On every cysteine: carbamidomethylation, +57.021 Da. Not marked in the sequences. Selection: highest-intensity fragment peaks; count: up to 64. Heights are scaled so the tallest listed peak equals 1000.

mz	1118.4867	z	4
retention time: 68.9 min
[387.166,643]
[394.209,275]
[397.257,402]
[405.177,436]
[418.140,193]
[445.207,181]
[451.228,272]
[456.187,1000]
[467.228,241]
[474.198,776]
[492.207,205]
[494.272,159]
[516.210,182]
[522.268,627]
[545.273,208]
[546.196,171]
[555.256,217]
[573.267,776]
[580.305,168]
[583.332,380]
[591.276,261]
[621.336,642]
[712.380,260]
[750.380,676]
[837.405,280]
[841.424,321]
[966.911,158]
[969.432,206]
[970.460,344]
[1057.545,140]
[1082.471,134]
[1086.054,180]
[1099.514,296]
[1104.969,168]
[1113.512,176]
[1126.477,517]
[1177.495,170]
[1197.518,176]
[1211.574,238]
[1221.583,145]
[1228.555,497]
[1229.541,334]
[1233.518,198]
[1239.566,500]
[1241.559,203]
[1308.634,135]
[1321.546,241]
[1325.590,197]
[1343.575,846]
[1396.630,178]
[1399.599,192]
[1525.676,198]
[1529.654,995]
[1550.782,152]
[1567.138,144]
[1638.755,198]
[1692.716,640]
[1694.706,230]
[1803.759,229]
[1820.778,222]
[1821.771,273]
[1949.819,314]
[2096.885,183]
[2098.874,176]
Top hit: EFQSVPAGPAGAVESCEICQEQFEQYWDEEEEEWHLK
Conf.: almost certain, 99%
Monoisotopic mass: 4469.9005 Da; Precursor error: +3.8 ppm; Explained intensity: 53%; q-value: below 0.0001; Protein match: Pre-mRNA cleavage complex 2 protein Pcf11 (PCF11, O94913); Protein positions: 1428-1464; Taxon: Homo sapiens; Order not shown by the fragments: E1-Q3, P6-I18, C19-Q20, E21-Q22, H35-K37
Fragment annotation:
397.257 y3
583.332 y4
712.380 y5
841.424 y6
970.460 y7
1099.514 y8
1228.555 y9
1343.575 y10
1529.654 y11
1692.716 y12
1820.778 y13
1949.819 y14
2096.885 y15
1177.495 y17 2+
1321.546 y19 2+
405.177 b3
492.207 b4
591.276 b5
1082.471 y8-NH3
1803.759 y13-NH3
966.911 y14-NH3 2+
387.166 b3-H2O
474.198 b4-H2O
573.267 b5-H2O
394.209 internal PAGPA
418.140 internal CQE
451.228 internal PAGPAG
546.196 internal CQEQ
1821.771 y13 iso1

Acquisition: Sample: Homo sapiens. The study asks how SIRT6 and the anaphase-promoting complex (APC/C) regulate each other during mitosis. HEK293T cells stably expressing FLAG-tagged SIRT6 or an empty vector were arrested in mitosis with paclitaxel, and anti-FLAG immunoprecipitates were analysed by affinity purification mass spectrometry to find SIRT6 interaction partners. Recorded for this sample: strain: HEK293T; material: cells; treatment: paclitaxel (mitotic arrest); time: mitosis; medium: DMEM with 10% fetal bovine serum; extract: anti-FLAG immunoprecipitation, in-gel digest. Protein digestion was performed with trypsin. Instrument and fragmentation method: Q Exactive HF, HCD.